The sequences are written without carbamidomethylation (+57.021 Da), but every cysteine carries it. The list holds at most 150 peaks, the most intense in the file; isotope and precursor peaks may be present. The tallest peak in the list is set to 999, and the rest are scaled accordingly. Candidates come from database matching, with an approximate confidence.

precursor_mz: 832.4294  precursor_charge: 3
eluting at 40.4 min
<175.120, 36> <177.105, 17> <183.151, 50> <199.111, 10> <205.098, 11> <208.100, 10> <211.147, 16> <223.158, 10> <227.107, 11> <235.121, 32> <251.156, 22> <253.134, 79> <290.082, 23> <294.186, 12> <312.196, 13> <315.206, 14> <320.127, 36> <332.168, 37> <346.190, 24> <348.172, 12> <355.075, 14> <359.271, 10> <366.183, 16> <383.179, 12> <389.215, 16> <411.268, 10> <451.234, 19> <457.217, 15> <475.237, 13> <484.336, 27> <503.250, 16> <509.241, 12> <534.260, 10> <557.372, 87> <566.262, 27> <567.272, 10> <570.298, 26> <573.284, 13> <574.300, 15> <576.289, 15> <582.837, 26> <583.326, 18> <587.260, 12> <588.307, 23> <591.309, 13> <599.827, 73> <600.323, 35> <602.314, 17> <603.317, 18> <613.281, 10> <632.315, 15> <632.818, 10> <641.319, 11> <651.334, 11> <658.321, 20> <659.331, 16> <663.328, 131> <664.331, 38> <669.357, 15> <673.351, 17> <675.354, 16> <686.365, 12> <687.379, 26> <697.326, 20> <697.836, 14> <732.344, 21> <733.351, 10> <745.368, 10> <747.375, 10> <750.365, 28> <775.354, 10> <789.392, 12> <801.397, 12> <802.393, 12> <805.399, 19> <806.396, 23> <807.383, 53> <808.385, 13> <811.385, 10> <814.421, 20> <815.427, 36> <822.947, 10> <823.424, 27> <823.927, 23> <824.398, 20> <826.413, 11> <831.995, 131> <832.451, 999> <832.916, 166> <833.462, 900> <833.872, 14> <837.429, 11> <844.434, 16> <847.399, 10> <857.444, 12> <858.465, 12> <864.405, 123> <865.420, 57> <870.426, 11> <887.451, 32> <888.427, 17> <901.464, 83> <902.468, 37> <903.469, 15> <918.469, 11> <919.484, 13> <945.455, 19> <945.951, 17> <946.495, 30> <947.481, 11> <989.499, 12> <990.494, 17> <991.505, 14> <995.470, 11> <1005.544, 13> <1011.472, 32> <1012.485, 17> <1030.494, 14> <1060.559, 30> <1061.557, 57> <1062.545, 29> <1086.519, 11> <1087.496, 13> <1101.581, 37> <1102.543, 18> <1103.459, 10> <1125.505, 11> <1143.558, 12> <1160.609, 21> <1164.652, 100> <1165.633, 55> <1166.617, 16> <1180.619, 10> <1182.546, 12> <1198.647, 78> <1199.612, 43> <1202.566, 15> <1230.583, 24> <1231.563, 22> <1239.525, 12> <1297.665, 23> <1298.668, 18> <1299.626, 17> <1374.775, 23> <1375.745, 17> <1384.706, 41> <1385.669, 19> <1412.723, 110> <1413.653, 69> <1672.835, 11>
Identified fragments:
| m/z | ion |
|---|---|
| 175.120 | y1 +R |
| 475.237 | y3 +YH |
| 576.289 | y4 +T |
| 675.354 | y5 +V |
| 901.464 | y7 +PE |
| 451.234 | y7++ |
| 1030.494 | y8 +E |
| 1202.566 | y10 +TA |
| 1672.835 | y14 |
| 887.451 | y15++ +T |
| 211.147 | b2 +IP |
| 823.424 | b7 |
| 658.321 | y5-NH3 |
| 1297.665 | y11-H2O |
| 947.481 | y16-NH3++ |
| 805.399 | b7-H2O |
| 806.396 | b7-NH3 |
| 789.392 | b14-NH3++ |
| 837.429 | b15-H2O++ |
| 183.151 | a2 |
| 826.413 | p-H2O+++ |
| 659.331 | y5-NH3 isotope |
| 902.468 | y7 isotope |
| 903.469 | y7 2nd isotope |
| 1298.668 | y11-H2O isotope |
Putative peptide: IPPNYHTPPYLTAEPEVTYHR
Reliability: strong, 90%
Mods: none | Molecular formula: C116H167N29O33 | Calculated mass: 2494.2281 Da

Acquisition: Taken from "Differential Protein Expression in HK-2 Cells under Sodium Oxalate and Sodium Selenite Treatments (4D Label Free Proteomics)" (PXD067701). The sample comes from Homo sapiens. Conditions of this sample: strain: HK-2; material: cells. Proteins were cut into peptides with trypsin. Instrument: Q Exactive; fragmentation: HCD.